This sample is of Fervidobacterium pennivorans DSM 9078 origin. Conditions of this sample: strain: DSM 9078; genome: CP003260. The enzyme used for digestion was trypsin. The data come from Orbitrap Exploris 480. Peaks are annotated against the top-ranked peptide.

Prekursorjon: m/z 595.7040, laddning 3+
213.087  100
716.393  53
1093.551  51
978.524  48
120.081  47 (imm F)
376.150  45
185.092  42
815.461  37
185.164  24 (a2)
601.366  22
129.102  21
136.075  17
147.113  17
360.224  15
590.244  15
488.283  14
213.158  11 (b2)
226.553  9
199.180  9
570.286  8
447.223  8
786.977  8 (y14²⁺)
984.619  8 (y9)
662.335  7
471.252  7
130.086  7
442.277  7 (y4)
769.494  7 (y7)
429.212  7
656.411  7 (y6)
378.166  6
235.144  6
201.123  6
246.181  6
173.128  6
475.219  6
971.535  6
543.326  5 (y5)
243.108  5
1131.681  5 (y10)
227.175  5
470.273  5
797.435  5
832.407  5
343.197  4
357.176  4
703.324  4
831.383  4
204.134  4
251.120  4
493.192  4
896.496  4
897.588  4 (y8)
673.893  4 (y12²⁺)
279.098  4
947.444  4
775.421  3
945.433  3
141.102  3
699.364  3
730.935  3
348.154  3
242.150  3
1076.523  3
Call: VILLNTFSKILTPGLR - 99%
PTMs: none
Species: Fervidobacterium pennivorans
Neutral mass: 1784.090 Da
Probably co-isolated: VTFLGHAAVLISEIEGK (3+, m/z 595.34): y1 147.113, b2 201.123, y2 204.134, y6 662.335, y7 775.421, b8 797.435, b9 896.496